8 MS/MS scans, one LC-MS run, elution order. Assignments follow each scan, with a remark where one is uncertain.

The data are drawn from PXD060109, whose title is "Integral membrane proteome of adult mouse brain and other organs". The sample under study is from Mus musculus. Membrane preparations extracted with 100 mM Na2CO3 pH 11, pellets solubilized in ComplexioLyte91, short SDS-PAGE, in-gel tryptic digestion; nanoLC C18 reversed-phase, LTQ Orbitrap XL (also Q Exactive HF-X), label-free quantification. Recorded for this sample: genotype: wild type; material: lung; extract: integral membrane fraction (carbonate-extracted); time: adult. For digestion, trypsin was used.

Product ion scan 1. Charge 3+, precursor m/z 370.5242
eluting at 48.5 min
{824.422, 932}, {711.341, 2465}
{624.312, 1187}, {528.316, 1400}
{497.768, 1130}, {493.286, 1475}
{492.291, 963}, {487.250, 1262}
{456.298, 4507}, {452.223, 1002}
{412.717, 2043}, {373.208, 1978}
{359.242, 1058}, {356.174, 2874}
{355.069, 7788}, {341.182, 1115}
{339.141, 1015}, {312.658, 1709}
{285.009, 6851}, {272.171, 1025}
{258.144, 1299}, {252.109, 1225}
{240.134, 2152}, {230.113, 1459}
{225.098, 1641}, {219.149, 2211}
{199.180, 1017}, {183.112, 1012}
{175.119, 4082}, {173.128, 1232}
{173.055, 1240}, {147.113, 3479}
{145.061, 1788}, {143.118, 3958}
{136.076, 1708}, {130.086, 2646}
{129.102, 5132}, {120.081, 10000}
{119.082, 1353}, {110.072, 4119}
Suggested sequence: N[Deamidated]GLLSHNPEK
Confidence: firm
Could also be: none
Chemical formula: C47H76N14O17 | Theoretical neutral mass: 1108.5513 Da | Taxon: Mus musculus
Interpreted peaks: immonium H 110.072, y1-H2O 129.102, y1-NH3 130.086, a2 145.061, y1 147.113, b2 173.055, a3 258.144, y5²⁺ 312.658, SHN internal 339.141, y6²⁺ 356.174, y3 373.208, y7²⁺ 412.717, LSHN internal 452.223, y4 487.250, y9²⁺ 497.768, y5 624.312, y6 711.341, y7 824.422

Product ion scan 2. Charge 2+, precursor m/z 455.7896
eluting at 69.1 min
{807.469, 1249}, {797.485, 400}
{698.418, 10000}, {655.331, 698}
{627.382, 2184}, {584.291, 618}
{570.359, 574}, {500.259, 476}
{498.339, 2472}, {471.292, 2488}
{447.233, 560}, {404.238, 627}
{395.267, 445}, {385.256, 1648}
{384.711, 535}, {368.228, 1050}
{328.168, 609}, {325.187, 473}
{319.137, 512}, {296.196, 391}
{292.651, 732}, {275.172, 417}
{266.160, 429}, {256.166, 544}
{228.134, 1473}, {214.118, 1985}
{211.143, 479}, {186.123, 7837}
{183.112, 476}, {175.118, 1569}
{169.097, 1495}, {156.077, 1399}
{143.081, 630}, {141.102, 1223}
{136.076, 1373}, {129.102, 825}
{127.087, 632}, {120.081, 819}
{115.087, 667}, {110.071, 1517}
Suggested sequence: LNLVPVQK
Confidence: fair
Could also be: none
Interpreted peaks: y1-H2O 129.102, b2 228.134, y2 275.172, y4 471.292, y5 570.359, y7 797.485

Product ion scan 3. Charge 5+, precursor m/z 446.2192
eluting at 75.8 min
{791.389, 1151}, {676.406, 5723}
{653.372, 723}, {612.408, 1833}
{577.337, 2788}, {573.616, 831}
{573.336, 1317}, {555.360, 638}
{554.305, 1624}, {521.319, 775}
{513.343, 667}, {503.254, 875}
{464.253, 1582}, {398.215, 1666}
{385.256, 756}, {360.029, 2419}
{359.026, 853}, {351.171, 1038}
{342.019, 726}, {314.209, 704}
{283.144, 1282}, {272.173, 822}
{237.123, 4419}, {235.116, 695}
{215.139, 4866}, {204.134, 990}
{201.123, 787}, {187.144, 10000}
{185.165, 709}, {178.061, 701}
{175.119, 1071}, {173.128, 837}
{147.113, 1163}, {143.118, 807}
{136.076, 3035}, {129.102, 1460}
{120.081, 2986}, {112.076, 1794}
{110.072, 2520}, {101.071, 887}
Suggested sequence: TYFPHFDVSHGSAQVK[Formyl]GHGK
Confidence: tentative
Could also be: none
Interpreted peaks: immonium Q 101.071, immonium H 110.072, immonium F 120.081, y1-H2O 129.102, immonium Y 136.076, y1 147.113, y2 204.134, a2 237.123, y4 398.215, y5 554.305, y16³⁺ 573.616, y6 653.372, y15²⁺ 791.389

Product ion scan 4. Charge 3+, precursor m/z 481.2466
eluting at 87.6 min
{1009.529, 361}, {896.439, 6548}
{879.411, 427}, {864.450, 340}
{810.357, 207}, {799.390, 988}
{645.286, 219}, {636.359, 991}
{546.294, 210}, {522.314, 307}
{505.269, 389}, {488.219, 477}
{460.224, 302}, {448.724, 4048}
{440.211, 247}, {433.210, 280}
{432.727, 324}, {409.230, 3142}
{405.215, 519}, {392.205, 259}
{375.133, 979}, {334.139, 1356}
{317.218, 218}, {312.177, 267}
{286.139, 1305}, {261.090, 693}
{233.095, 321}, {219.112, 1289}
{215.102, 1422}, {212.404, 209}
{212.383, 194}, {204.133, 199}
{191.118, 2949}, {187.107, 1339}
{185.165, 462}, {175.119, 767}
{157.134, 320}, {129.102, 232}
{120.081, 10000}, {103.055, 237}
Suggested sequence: FADVIPM[Dioxidation]NLPHR
Confidence: good
Could also be: none
Chemical formula: C64H100N18O18S | Theoretical neutral mass: 1440.7184 Da | Taxon: Mus musculus
Interpreted peaks: immonium F 120.081, y1 175.119, DV-CO internal 187.107, a2 191.118, DV internal 215.102, b2 219.112, PM[Dioxidation]-CO internal 233.095, PM[Dioxidation] internal 261.090, ADV internal 286.139, y2 312.177, b3 334.139, PM[Dioxidation]N internal 375.133, y3-NH3 392.205, a4 405.215, y3 409.230, b4 433.210, y7-NH3²⁺ 440.211, y7²⁺ 448.724, IPM[Dioxidation]N internal 488.219, y8²⁺ 505.269, y4 522.314, b5 546.294, y5 636.359, y6 799.390, y7-NH3 879.411, y7 896.439, y8 1009.529

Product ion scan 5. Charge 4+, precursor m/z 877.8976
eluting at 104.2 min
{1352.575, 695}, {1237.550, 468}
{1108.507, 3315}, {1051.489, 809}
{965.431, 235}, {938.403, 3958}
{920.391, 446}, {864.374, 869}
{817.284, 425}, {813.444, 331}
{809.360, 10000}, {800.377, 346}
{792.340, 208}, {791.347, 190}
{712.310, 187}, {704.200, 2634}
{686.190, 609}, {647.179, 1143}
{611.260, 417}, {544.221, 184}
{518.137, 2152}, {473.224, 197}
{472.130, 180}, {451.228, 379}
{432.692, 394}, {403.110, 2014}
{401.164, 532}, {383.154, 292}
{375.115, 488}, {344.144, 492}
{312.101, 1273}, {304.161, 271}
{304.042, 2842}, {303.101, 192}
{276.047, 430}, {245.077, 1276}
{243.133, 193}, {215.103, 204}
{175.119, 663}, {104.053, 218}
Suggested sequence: LTEELQTVEN[Deamidated]GYHDNPTLEVMETPSEM[Oxidation]QEK
Confidence: tentative
Could also be: LTEELQTVENGYHDN[Deamidated]PTLEVMETPSEM[Oxidation]QEK (speculative)
Interpreted peaks for the first candidate: immonium M 104.053, y7²⁺ 432.692, b4 473.224, y7-CH4SO 800.377, y7 864.374, y8 965.431

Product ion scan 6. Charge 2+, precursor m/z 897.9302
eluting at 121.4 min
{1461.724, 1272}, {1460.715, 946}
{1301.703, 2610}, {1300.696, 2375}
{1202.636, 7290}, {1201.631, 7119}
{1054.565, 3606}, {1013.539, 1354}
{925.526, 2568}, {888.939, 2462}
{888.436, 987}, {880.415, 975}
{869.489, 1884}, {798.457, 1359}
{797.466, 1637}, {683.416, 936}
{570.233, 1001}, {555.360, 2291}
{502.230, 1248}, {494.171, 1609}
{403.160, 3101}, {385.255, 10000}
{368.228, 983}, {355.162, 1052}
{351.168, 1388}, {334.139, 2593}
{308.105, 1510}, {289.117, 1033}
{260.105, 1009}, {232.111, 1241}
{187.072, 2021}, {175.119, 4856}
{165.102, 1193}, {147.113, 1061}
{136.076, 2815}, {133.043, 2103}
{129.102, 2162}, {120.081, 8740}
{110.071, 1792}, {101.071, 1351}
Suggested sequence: DAFC[Carbamidomethyl]VFEQNQGLPLR picked at isotope +1
Confidence: good
Could also be: none
Chemical formula: C79H120N22O24S | Theoretical neutral mass: 1792.8567 Da | Taxon: Mus musculus
Interpreted peaks: immonium Q 101.071, immonium F 120.081, immonium C(cam) 133.043, y1 175.119, b2 187.072, C[Carbamidomethyl]V-CO internal 232.111, C[Carbamidomethyl]V internal 260.105, FC[Carbamidomethyl] internal 308.105, b3 334.139, y3-NH3 368.228, y3 385.255, b4 494.171, y5 555.360, y6 683.416, y7 797.466, precursor-H2O²⁺ 888.436, precursor-H2O²⁺ M+1 888.939, y8 925.526, y9 1054.565, y10 1201.631, y10 M+1 1202.636, y11 1300.696, y11 M+1 1301.703, y12 1460.715, y12 M+1 1461.724

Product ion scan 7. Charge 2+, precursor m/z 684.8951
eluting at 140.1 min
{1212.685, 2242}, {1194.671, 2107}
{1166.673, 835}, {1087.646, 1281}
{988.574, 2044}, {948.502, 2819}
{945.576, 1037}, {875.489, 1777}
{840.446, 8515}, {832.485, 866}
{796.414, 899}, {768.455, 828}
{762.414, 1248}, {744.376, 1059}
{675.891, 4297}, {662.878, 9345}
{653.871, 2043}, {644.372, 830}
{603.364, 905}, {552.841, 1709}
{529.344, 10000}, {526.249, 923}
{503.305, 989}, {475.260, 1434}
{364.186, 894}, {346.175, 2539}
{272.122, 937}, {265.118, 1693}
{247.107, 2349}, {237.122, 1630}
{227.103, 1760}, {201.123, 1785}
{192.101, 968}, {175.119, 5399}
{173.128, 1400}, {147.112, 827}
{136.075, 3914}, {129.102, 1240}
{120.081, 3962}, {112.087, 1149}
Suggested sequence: unknown

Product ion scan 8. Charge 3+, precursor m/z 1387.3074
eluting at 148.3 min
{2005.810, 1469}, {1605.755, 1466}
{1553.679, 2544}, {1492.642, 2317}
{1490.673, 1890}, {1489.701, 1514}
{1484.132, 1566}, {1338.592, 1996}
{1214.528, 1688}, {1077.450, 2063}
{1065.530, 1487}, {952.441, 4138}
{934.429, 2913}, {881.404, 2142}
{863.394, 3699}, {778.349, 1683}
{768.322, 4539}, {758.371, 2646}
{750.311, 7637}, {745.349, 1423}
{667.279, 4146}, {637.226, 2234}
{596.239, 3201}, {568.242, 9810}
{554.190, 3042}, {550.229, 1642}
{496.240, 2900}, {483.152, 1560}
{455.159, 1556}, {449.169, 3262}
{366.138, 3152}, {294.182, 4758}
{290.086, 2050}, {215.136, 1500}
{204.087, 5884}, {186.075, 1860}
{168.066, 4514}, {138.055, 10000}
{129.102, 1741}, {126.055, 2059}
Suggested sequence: LPC[Trioxidation]SFATLALLGSYTIQSELGDYDPELHGM[Oxidation]DYVSDFK
Confidence: speculative
Could also be: none
Interpreted peaks: y1-H2O 129.102, y2 294.182, b4 449.169, PC[Trioxidation]SF internal 483.152, y4 496.240, PC[Trioxidation]SFA internal 554.190, a5 568.242, b5 596.239, b6 667.279, b7-H2O 750.311, y6 758.371, b7 768.322, b8-H2O 863.394, b8 881.404, b9-H2O 934.429, b9 952.441, b10 1065.530, y9 1077.450, y10 1214.528, y13-CH4SO 1489.701, y13 1553.679